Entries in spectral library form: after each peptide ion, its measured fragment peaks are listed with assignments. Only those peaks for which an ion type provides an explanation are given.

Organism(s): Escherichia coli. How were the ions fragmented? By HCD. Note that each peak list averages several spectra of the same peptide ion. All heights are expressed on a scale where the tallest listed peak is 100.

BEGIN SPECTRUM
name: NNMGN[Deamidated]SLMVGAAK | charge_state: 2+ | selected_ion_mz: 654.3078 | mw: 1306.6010
Product m/z|rel_int|annotation
1079.522|20.8|y11+
949.499|54.6|y10+ M+1
948.482|61.9|y10+
891.461|20.8|y9+
776.435|18.8|y8+
689.402|16.6|y7+
576.319|18.2|y6+
445.278|24.9|y5+
360.133|17.3|b3+
346.209|44.1|y4+
343.107|16.6|b3-NH3+
229.093|100.0|b2+
212.067|40.8|b2-NH3+
147.113|25.6|y1+
129.102|39.9|y1-H2O+
104.053|21.3|immonium M
END SPECTRUM
Conf.: very high, 99%

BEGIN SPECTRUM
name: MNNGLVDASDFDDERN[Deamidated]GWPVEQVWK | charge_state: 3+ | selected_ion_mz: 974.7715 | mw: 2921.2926
Product m/z|rel_int|annotation
1528.757|14.9|y12+
1282.096|16.2|y22++
1197.041|55.0|y20++
1147.504|56.0|y19++
1128.583|50.3|y9+
1089.992|35.6|y18++
1054.473|19.6|y17++
953.442|20.2|y15++
885.483|59.8|y7+
764.883|20.4|y12++
689.361|20.6|y5+
560.319|24.4|y4+
553.299|19.1|int. PVEQV
513.212|20.4|b5-NH3+
454.230|34.9|int. PVEQ
432.260|22.9|y3+
417.155|23.2|b4+
400.129|22.3|b4-NH3+
333.192|100.0|y2+
326.171|16.8|int. PVE
286.114|24.5|int. NNG
285.156|32.8|int. NGL
246.091|52.7|b2+
229.093|18.6|int. NN
229.064|20.8|b2-NH3+
END SPECTRUM
Conf.: very high, 99%

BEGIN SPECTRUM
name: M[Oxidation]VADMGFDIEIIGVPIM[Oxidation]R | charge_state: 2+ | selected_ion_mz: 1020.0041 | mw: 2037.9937
Product m/z|rel_int|annotation
1475.771|15.5|y13+
1411.776|13.0|y13-CH4SO+
1271.694|18.0|y11+
1043.583|17.5|y9+
1026.547|13.5|y9-NH3+
1011.004|8.8|p-H2O++
979.602|10.6|y9-CH4SO+
801.461|27.6|y7+
737.468|12.1|y7-CH4SO+
688.383|40.2|y6+
624.382|18.3|y6-CH4SO+
532.292|100.0|y4+
468.293|34.6|y4-CH4SO+
433.173|35.3|b4+
318.148|17.3|b3+
247.111|31.7|b2+
219.117|38.7|a2+
197.128|8.8|int. VP
175.119|24.1|y1+
169.134|10.6|int. VP-CO
120.081|15.9|immonium F
END SPECTRUM
Conf.: very high, 99%